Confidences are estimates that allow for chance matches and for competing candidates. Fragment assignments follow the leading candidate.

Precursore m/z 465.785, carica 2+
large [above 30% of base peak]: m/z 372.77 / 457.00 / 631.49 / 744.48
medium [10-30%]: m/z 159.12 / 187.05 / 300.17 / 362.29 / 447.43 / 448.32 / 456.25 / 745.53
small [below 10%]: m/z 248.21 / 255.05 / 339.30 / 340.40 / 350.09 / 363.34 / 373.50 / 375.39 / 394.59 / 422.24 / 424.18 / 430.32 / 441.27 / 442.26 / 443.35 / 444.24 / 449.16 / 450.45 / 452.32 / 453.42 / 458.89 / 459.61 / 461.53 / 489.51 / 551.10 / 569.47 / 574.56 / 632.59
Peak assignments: 159.12 is a2, 187.05 is b2, 248.21 is y2, 300.17 is b3, 339.30 is b4-H2O, 362.29 is y3, 363.34 is y3 iso1, 372.77 is y7++, 452.32 is b5-H2O, 457.00 is precursor-H2O++, 569.47 is b6, 574.56 is y5, 631.49 is y6, 632.59 is y6 iso1, 744.48 is y7, 745.53 is y7 iso1
Assignment: SVLGLVNTK 99%
Modified residues: none
Molecular formula: C41H75N11O13
Matched intensity: 76%
Bonds covered: 5 of 8
Protein: Peptidase M16C associated domain-containing protein (SAMN02745229_02313, A0A1M5ZJ45)
Residues: 580-588

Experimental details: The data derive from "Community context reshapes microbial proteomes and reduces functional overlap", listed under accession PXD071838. Cleavage enzyme: trypsin. The data were collected using CID fragmentation. Fragment tolerance: 0.5 m/z.